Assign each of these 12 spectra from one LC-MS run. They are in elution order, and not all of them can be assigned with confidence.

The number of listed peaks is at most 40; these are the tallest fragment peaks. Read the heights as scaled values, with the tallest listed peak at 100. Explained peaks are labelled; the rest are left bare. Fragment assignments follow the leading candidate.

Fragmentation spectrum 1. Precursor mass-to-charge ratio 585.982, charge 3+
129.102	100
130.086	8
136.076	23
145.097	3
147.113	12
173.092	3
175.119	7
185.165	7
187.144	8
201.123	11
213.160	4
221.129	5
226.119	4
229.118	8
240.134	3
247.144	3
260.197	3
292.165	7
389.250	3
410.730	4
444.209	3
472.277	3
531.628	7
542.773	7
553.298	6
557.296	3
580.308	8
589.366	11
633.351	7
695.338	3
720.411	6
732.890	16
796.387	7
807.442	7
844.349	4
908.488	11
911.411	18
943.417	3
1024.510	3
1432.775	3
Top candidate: no confident match
Observed mass: 1754.924 Da

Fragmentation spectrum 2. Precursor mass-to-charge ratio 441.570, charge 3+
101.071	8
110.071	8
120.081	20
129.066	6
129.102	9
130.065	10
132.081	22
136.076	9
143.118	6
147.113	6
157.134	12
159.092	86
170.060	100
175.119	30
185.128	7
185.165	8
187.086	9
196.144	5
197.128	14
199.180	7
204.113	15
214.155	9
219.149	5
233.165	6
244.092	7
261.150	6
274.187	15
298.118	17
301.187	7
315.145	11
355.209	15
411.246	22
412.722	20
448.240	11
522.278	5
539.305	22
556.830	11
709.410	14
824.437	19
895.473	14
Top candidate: no confident match
Observed mass: 1321.688 Da

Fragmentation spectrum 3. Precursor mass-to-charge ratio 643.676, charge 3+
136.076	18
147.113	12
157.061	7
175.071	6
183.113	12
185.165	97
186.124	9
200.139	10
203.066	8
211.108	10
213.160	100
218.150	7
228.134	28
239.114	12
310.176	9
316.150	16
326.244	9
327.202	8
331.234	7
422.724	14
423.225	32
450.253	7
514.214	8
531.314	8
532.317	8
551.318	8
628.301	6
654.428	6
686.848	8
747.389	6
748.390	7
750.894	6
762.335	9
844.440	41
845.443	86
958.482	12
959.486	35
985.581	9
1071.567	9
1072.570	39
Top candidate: no peptide assigned
Observed mass: 1928.006 Da
A peptide near this m/z would explain some peaks: IVINPSEAELAK (2+, m/z 642.36): y(1) (147.11), b(2) (213.16), y(2) (218.15), b(3) (326.24), y(3) (331.23), y(5) (531.31), y(7) (747.39), y(8) (844.44), y(9) (958.48), y(10) (1071.57)

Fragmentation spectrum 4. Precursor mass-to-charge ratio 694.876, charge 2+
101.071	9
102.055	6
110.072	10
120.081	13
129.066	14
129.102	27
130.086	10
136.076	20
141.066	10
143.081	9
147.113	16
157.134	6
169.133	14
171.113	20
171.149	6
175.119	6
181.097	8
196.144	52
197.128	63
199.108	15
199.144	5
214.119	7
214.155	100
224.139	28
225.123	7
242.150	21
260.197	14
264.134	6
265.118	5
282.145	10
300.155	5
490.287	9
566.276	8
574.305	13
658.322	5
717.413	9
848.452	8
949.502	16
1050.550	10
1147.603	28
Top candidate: none found
Observed mass: 1387.737 Da

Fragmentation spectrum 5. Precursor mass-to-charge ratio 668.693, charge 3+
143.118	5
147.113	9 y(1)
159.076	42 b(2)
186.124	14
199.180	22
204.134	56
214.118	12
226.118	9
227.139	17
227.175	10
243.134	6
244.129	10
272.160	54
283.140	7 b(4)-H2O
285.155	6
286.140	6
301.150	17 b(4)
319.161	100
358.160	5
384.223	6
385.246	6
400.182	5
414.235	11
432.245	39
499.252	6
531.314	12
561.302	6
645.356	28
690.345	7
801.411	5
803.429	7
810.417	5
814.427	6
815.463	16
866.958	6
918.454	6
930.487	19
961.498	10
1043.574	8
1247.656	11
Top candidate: TGAAMVIAANIEIAM[Oxidation]NAKAK
Probability: 0.80
Other candidates: SALLEDKGFLDGLNVINGK at M+1 (confidence 0.05)
More than one sequence is compatible with the scan.
Observed mass: 2003.057 Da

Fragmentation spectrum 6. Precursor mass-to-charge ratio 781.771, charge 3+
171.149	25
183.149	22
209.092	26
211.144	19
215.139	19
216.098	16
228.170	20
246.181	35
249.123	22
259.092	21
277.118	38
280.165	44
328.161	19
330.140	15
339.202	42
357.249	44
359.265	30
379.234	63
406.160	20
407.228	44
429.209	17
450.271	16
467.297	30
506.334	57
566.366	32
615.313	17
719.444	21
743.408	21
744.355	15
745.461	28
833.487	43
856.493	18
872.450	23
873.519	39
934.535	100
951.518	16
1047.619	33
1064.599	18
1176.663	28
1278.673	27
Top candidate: unassigned
Observed mass: 2342.291 Da

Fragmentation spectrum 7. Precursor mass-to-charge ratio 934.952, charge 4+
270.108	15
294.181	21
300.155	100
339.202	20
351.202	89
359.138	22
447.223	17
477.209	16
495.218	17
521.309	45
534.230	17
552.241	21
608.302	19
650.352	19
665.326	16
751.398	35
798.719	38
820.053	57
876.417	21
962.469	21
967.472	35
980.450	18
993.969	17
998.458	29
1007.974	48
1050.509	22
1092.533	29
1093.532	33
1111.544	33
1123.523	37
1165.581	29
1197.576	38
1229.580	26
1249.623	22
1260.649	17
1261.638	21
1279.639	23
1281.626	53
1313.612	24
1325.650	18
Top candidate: no peptide assigned
Observed mass: 3735.779 Da

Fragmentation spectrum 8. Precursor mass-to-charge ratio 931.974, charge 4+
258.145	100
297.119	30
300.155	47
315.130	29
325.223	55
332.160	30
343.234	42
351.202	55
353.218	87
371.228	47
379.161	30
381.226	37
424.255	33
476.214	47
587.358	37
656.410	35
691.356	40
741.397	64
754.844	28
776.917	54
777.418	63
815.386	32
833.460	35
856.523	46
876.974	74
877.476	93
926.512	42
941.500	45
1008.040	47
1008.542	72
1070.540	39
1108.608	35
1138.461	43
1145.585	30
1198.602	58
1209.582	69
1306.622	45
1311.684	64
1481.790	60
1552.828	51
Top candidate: not identified
Observed mass: 3723.867 Da

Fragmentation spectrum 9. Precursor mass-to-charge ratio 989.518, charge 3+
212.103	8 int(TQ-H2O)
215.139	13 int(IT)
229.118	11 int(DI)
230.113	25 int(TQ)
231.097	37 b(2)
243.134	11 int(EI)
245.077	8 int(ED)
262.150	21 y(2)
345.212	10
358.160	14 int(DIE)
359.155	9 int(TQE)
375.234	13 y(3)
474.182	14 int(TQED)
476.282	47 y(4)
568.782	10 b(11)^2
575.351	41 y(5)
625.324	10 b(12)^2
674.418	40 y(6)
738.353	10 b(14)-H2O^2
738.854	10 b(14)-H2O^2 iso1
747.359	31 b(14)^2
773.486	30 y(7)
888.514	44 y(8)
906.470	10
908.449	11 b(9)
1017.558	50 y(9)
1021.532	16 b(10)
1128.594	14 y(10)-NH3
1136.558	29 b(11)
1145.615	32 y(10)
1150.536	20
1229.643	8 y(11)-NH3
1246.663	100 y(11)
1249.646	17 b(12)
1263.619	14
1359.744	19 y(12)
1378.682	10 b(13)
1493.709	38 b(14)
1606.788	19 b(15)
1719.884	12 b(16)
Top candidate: TEIGAAIHDIDIEDLITQEDVVVTLSR at M+1
Probability: 0.90
Explained intensity: 94%; Bond coverage: 18 of 26; Observed mass: 2965.532 Da (M+1 peak)

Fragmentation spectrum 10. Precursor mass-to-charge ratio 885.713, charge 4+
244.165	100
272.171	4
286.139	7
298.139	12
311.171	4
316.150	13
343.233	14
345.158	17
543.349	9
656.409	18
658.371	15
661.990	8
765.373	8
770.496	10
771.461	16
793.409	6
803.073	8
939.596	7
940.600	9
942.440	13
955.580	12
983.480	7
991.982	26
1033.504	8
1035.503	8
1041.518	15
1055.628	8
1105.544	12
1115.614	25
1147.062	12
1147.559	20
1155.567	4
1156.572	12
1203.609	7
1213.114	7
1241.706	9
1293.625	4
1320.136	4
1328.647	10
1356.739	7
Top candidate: unidentified
Observed mass: 3538.823 Da

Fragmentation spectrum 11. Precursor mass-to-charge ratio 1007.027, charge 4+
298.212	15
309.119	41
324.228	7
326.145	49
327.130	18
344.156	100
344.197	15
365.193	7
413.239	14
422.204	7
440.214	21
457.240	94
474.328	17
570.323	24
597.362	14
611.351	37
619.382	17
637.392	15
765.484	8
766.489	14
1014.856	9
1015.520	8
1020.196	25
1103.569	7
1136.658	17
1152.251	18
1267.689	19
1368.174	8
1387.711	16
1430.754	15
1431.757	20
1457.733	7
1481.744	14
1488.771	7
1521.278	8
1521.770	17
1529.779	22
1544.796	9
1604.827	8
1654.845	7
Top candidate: no reliable match
Observed mass: 4024.079 Da

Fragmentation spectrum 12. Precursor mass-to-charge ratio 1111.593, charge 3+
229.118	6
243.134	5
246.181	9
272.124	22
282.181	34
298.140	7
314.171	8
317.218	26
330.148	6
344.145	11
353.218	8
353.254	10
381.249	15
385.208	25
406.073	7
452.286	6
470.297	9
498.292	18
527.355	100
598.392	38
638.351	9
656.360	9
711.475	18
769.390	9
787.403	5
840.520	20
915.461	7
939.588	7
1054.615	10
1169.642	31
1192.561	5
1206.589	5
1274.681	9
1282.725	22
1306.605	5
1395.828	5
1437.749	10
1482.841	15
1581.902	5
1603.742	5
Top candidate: no confident match
Observed mass: 3331.757 Da
A peptide near this m/z would explain some peaks: AAELLGTM[Oxidation]QGGYNIDSLVSLLDDVELAPIAVK (3+, m/z 1111.25): y(2) (246.18), b(3) (272.12), y(3) (317.22), b(4) (385.21), b(5) (498.29), y(5) (527.36), y(6) (598.39), b(7) (656.36), y(7) (711.48), y(8) (840.52), y(9) (939.59), y(10) (1054.62), y(11) (1169.64), y(12) (1282.73), y(14) (1482.84), y(15) (1581.90)

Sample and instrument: Origin (species): Aliivibrio salmonicida LFI1238. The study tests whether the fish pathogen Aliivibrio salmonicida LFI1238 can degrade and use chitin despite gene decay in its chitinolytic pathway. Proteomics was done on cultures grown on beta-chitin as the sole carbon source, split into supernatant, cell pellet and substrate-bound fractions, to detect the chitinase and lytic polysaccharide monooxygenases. Experimental condition: strain: LFI1238; medium: minimal medium with 1% beta-chitin as sole carbon source; time: mid-exponential phase. Proteins were cut into peptides with trypsin. Spectra from Q Exactive, fragmentation method HCD.